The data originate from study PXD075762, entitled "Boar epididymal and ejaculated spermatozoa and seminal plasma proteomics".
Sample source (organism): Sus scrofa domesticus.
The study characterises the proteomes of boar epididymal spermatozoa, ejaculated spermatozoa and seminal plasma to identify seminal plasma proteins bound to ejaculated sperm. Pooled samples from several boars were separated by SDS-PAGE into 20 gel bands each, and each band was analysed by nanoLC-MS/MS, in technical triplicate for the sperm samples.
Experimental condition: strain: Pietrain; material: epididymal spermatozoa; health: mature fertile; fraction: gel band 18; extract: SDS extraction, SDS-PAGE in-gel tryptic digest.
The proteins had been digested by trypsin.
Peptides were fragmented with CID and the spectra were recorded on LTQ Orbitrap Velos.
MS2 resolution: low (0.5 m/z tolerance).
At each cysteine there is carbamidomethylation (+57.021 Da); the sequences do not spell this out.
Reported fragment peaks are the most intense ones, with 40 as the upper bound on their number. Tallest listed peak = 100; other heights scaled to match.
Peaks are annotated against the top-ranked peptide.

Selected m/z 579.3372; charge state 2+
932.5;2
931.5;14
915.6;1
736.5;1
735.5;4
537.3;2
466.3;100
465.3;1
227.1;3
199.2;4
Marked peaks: 735.5 (y6) | 931.5 (y8 +PV) | 466.3 (y8^2) | 227.1 (b2 +II) | 537.3 (b5 +PVN) | 199.2 (a2) | 736.5 (y6 isotope) | 932.5 (y8 isotope)
Best candidate: IIPVNNNFVK (0.90)
Modified residues: none | Monoisotopic mass: 1156.6604 Da | Precursor mass error: -0.5 ppm | Bonds covered: 3 of 9 | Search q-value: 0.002 | Neutral mass: 1156.660 Da